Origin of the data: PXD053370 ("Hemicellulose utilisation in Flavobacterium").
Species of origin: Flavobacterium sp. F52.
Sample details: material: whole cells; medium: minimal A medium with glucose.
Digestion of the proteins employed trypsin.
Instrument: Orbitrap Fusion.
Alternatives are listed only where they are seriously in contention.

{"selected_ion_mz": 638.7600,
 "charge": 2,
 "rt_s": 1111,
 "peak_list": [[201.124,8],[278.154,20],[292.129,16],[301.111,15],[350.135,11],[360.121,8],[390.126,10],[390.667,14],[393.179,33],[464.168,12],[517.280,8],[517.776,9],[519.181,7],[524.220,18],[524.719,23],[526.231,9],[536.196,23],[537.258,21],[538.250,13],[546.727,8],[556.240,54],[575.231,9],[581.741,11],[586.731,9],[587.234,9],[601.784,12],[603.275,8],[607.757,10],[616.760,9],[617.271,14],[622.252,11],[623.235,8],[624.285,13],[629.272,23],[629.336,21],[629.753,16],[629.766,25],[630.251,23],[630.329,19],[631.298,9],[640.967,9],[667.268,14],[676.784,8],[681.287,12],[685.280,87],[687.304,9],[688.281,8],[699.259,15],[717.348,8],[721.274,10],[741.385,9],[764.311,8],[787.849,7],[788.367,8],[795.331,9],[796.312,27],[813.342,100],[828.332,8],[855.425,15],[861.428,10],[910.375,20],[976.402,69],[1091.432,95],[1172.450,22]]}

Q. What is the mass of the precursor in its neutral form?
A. A neutral mass of 1275.505 Da follows from (m/z − 1.00728) × 2.

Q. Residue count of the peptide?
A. It has 10 residues.

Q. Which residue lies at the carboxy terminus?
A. Lysine, i.e. K.

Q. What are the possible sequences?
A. NEEYQGYDMK 0.95

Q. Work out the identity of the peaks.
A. 556.240 [y4], 393.179 [y3], 536.196 [b4], 630.251 [prec-17^2+], 278.154 [y2], 629.753 [prec-18^2+], 581.741 [y9^2+], 721.274 [b6]

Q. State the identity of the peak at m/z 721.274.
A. Identity of m/z 721.274: b6 - the first 6 residues (NEEYQG), charge 1+.